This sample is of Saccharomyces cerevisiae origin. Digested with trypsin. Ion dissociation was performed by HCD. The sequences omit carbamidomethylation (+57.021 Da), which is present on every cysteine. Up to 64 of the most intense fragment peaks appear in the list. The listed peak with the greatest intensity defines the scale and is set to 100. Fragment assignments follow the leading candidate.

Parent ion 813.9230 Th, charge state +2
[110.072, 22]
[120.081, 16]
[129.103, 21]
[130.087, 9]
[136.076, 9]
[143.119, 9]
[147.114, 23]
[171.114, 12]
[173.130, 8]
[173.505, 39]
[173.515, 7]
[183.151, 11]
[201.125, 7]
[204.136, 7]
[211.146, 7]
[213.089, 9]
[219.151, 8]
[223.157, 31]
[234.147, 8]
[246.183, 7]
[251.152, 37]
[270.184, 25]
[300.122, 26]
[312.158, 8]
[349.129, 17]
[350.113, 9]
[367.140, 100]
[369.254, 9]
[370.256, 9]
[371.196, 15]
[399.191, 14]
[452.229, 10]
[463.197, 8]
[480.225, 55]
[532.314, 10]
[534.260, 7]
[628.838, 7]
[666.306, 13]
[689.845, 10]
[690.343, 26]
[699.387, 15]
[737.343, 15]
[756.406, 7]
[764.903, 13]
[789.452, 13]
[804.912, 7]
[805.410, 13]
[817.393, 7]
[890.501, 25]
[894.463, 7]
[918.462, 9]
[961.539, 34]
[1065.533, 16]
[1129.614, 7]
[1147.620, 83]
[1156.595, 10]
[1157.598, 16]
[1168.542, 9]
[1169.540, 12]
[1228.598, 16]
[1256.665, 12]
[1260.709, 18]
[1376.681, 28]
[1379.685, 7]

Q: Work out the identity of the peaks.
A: 147.114 [y1], 246.183 [y2], 532.314 [y5], 789.452 [y8], 890.501 [y9], 961.539 [y10], 1147.620 [y11], 1260.709 [y12], 699.387 [y13(2+)], 756.406 [y14(2+)], 367.140 [b3], 480.225 [b4], 666.306 [b5], 737.343 [b6], 129.103 [y1-H2O], 130.087 [y1-NH3], 1129.614 [y11-H2O], 349.129 [b3-H2O], 350.113 [b3-NH3], 463.197 [b4-NH3], 452.229 [a4], 804.912 [prec-H2O(2+)], 805.410 [prec-NH3(2+)], 143.119 [internal AV-CO], 171.114 [internal AV], 173.130 [internal SI-CO], 201.125 [internal SI], 223.157 [internal HI-CO], 251.152 [internal HI], 110.072 [imm. H]

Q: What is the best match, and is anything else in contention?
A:
  DNHIWATGSITNAVK (near certain)